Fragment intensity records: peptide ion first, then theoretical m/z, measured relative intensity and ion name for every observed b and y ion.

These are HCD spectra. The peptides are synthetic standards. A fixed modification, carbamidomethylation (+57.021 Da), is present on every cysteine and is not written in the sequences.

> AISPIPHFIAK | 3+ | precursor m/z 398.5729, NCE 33
MZ = 147.113; rel = 102; annotation = y1
MZ = 185.128; rel = 226; annotation = b2
MZ = 218.150; rel = 149; annotation = y2
MZ = 272.160; rel = 27; annotation = b3
MZ = 308.184; rel = 76; annotation = y5^2+
MZ = 331.234; rel = 66; annotation = y3
MZ = 356.711; rel = 228; annotation = y6^2+
MZ = 413.253; rel = 19; annotation = y7^2+
MZ = 461.779; rel = 14; annotation = y8^2+
MZ = 478.302; rel = 276; annotation = y4
MZ = 615.361; rel = 167; annotation = y5
MZ = 712.414; rel = 1000; annotation = y6
MZ = 825.498; rel = 76; annotation = y7
MZ = 863.477; rel = 13; annotation = b8
MZ = 922.551; rel = 17; annotation = y8

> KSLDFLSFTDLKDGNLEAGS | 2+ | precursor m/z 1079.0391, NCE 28
MZ = 106.050; rel = 14; annotation = y1
MZ = 163.071; rel = 41; annotation = y2
MZ = 216.134; rel = 97; annotation = b2
MZ = 234.108; rel = 40; annotation = y3
MZ = 329.218; rel = 179; annotation = b3
MZ = 363.151; rel = 88; annotation = y4
MZ = 444.245; rel = 809; annotation = b4
MZ = 476.235; rel = 72; annotation = y5
MZ = 502.256; rel = 62; annotation = y10^2+
MZ = 591.314; rel = 414; annotation = b5
MZ = 647.299; rel = 92; annotation = y7
MZ = 704.398; rel = 1000; annotation = b6
MZ = 755.893; rel = 58; annotation = b13^2+
MZ = 762.326; rel = 85; annotation = y8
MZ = 784.404; rel = 68; annotation = b14^2+
MZ = 791.430; rel = 419; annotation = b7
MZ = 841.425; rel = 240; annotation = b15^2+
MZ = 890.421; rel = 365; annotation = y9
MZ = 897.967; rel = 300; annotation = b16^2+
MZ = 938.498; rel = 397; annotation = b8
MZ = 962.489; rel = 809; annotation = b17^2+
MZ = 998.007; rel = 740; annotation = b18^2+
MZ = 1003.505; rel = 548; annotation = y10
MZ = 1026.518; rel = 374; annotation = b19^2+
MZ = 1039.546; rel = 258; annotation = b9
MZ = 1118.532; rel = 210; annotation = y11
MZ = 1154.573; rel = 441; annotation = b10
MZ = 1219.580; rel = 219; annotation = y12
MZ = 1267.657; rel = 273; annotation = b11
MZ = 1366.649; rel = 126; annotation = y13
MZ = 1395.752; rel = 81; annotation = b12
MZ = 1453.681; rel = 165; annotation = y14

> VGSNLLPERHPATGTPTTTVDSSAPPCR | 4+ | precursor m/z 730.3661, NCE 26
MZ = 157.097; rel = 13; annotation = b2
MZ = 175.119; rel = 15; annotation = y1
MZ = 265.131; rel = 232; annotation = y4^2+
MZ = 300.650; rel = 15; annotation = y5^2+
MZ = 387.682; rel = 7; annotation = y7^2+
MZ = 432.202; rel = 71; annotation = y3
MZ = 471.256; rel = 12; annotation = b5
MZ = 494.729; rel = 8; annotation = y9^2+
MZ = 529.255; rel = 1000; annotation = y4
MZ = 552.301; rel = 8; annotation = b10^2+
MZ = 576.972; rel = 47; annotation = b17^3+
MZ = 584.340; rel = 28; annotation = b6
MZ = 600.292; rel = 232; annotation = y5
MZ = 636.346; rel = 16; annotation = b12^2+
MZ = 644.338; rel = 12; annotation = b19^3+
MZ = 677.360; rel = 10; annotation = b20^3+
MZ = 686.870; rel = 9; annotation = b13^2+
MZ = 687.324; rel = 168; annotation = y6
MZ = 715.703; rel = 41; annotation = b21^3+
MZ = 744.713; rel = 20; annotation = b22^3+
MZ = 765.905; rel = 154; annotation = b15^2+
MZ = 774.356; rel = 135; annotation = y7
MZ = 864.955; rel = 131; annotation = b17^2+
MZ = 889.383; rel = 302; annotation = y8
MZ = 915.479; rel = 108; annotation = b18^2+
MZ = 966.003; rel = 137; annotation = b19^2+
MZ = 988.452; rel = 36; annotation = y9
MZ = 1015.537; rel = 39; annotation = b20^2+
MZ = 1073.050; rel = 44; annotation = b21^2+
MZ = 1103.596; rel = 14; annotation = b10
MZ = 1195.601; rel = 22; annotation = b24^2+

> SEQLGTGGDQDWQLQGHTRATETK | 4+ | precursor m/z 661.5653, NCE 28
MZ = 147.113; rel = 121; annotation = y1
MZ = 217.082; rel = 750; annotation = b2
MZ = 248.160; rel = 443; annotation = y2
MZ = 345.140; rel = 1000; annotation = b3
MZ = 377.203; rel = 33; annotation = y3
MZ = 457.244; rel = 28; annotation = y12^3+
MZ = 458.225; rel = 220; annotation = b4
MZ = 472.251; rel = 55; annotation = y8^2+
MZ = 478.251; rel = 34; annotation = y4
MZ = 500.762; rel = 274; annotation = y9^2+
MZ = 515.246; rel = 71; annotation = b5
MZ = 519.271; rel = 75; annotation = y13^3+
MZ = 557.613; rel = 25; annotation = y14^3+
MZ = 564.791; rel = 374; annotation = y10^2+
MZ = 600.299; rel = 72; annotation = y15^3+
MZ = 616.294; rel = 69; annotation = b6
MZ = 621.333; rel = 847; annotation = y11^2+
MZ = 638.642; rel = 55; annotation = y16^3+
MZ = 657.649; rel = 120; annotation = y17^3+
MZ = 676.656; rel = 485; annotation = y18^3+
MZ = 685.363; rel = 757; annotation = y12^2+
MZ = 698.991; rel = 49; annotation = b19^3+
MZ = 710.338; rel = 311; annotation = y19^3+
MZ = 729.346; rel = 479; annotation = y20^3+
MZ = 767.040; rel = 136; annotation = y21^3+
MZ = 778.402; rel = 779; annotation = y13^2+
MZ = 806.437; rel = 89; annotation = y7
MZ = 835.916; rel = 709; annotation = y14^2+
MZ = 899.945; rel = 313; annotation = y15^2+
MZ = 943.496; rel = 49; annotation = y8
MZ = 957.459; rel = 170; annotation = y16^2+
MZ = 969.932; rel = 59; annotation = b18^2+
MZ = 985.969; rel = 245; annotation = y17^2+
MZ = 1000.517; rel = 111; annotation = y9
MZ = 1014.480; rel = 632; annotation = y18^2+
MZ = 1065.004; rel = 71; annotation = y19^2+
MZ = 1088.449; rel = 41; annotation = b11
MZ = 1093.515; rel = 222; annotation = y20^2+
MZ = 1128.576; rel = 41; annotation = y10
MZ = 1241.660; rel = 36; annotation = y11

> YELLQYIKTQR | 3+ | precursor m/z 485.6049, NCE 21
MZ = 266.664; rel = 8; annotation = y4^2+
MZ = 293.113; rel = 272; annotation = b2
MZ = 404.225; rel = 16; annotation = y3
MZ = 404.737; rel = 12; annotation = y6^2+
MZ = 406.197; rel = 26; annotation = b3
MZ = 468.767; rel = 77; annotation = y7^2+
MZ = 525.309; rel = 178; annotation = y8^2+
MZ = 526.295; rel = 10; annotation = b8^2+
MZ = 532.320; rel = 17; annotation = y4
MZ = 581.851; rel = 1000; annotation = y9^2+
MZ = 646.372; rel = 275; annotation = y10^2+
MZ = 808.468; rel = 16; annotation = y6

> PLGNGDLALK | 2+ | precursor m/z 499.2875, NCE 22
MZ = 147.113; rel = 147; annotation = y1
MZ = 211.144; rel = 453; annotation = b2
MZ = 260.197; rel = 70; annotation = y2
MZ = 268.166; rel = 44; annotation = b3
MZ = 382.208; rel = 49; annotation = b4
MZ = 444.318; rel = 78; annotation = y4
MZ = 450.761; rel = 78; annotation = y9^2+
MZ = 554.257; rel = 100; annotation = b6
MZ = 730.409; rel = 63; annotation = y7
MZ = 738.378; rel = 49; annotation = b8
MZ = 787.431; rel = 1000; annotation = y8
MZ = 851.462; rel = 70; annotation = b9
MZ = 900.515; rel = 272; annotation = y9

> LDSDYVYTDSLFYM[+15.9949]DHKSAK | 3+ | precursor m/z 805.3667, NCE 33
MZ = 147.113; rel = 279; annotation = y1
MZ = 218.150; rel = 75; annotation = y2
MZ = 229.118; rel = 1000; annotation = b2
MZ = 305.182; rel = 372; annotation = y3
MZ = 316.150; rel = 102; annotation = b3
MZ = 431.177; rel = 271; annotation = b4
MZ = 433.277; rel = 97; annotation = y4
MZ = 570.336; rel = 536; annotation = y5
MZ = 571.769; rel = 67; annotation = y9^2+
MZ = 594.241; rel = 93; annotation = b5
MZ = 671.827; rel = 213; annotation = y11^2+
MZ = 685.363; rel = 237; annotation = y6
MZ = 729.340; rel = 74; annotation = y12^2+
MZ = 779.864; rel = 215; annotation = y13^2+
MZ = 832.398; rel = 111; annotation = y7
MZ = 861.396; rel = 515; annotation = y14^2+
MZ = 910.930; rel = 280; annotation = y15^2+
MZ = 992.461; rel = 121; annotation = y16^2+
MZ = 995.461; rel = 428; annotation = y8
MZ = 1142.530; rel = 459; annotation = y9
MZ = 1255.614; rel = 107; annotation = y10
MZ = 1342.646; rel = 90; annotation = y11

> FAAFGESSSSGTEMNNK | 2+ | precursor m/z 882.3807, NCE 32
MZ = 147.113; rel = 56; annotation = y1
MZ = 219.113; rel = 1000; annotation = b2
MZ = 261.156; rel = 119; annotation = y2
MZ = 290.150; rel = 771; annotation = b3
MZ = 375.199; rel = 210; annotation = y3
MZ = 437.218; rel = 70; annotation = b4
MZ = 494.240; rel = 14; annotation = b5
MZ = 506.239; rel = 273; annotation = y4
MZ = 623.282; rel = 31; annotation = b6
MZ = 635.282; rel = 127; annotation = y5
MZ = 736.329; rel = 83; annotation = y6
MZ = 737.809; rel = 31; annotation = y14^2+
MZ = 793.351; rel = 190; annotation = y7
MZ = 880.383; rel = 208; annotation = y8
MZ = 967.415; rel = 223; annotation = y9
MZ = 1054.447; rel = 234; annotation = y10
MZ = 1141.479; rel = 358; annotation = y11
MZ = 1270.522; rel = 104; annotation = y12
MZ = 1327.543; rel = 406; annotation = y13
MZ = 1474.611; rel = 125; annotation = y14
MZ = 1545.649; rel = 47; annotation = y15

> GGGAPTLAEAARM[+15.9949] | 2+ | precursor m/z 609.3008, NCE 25
MZ = 115.050; rel = 4; annotation = b2
MZ = 166.053; rel = 25; annotation = y1
MZ = 172.072; rel = 99; annotation = b3
MZ = 243.109; rel = 213; annotation = b4
MZ = 322.154; rel = 28; annotation = y2
MZ = 340.162; rel = 29; annotation = b5
MZ = 389.200; rel = 3; annotation = y7^2+
MZ = 393.191; rel = 38; annotation = y3
MZ = 439.724; rel = 2; annotation = y8^2+
MZ = 441.209; rel = 27; annotation = b6
MZ = 464.229; rel = 62; annotation = y4
MZ = 488.250; rel = 1000; annotation = y9^2+
MZ = 523.769; rel = 32; annotation = y10^2+
MZ = 526.778; rel = 6; annotation = b12^2+
MZ = 554.293; rel = 61; annotation = b7
MZ = 580.790; rel = 3; annotation = y12^2+
MZ = 593.271; rel = 100; annotation = y5
MZ = 625.330; rel = 29; annotation = b8
MZ = 664.308; rel = 175; annotation = y6
MZ = 754.373; rel = 11; annotation = b9
MZ = 777.392; rel = 61; annotation = y7
MZ = 825.410; rel = 6; annotation = b10
MZ = 878.440; rel = 40; annotation = y8
MZ = 896.447; rel = 4; annotation = b11
MZ = 975.493; rel = 277; annotation = y9
MZ = 1046.530; rel = 2; annotation = y10
MZ = 1052.548; rel = 9; annotation = b12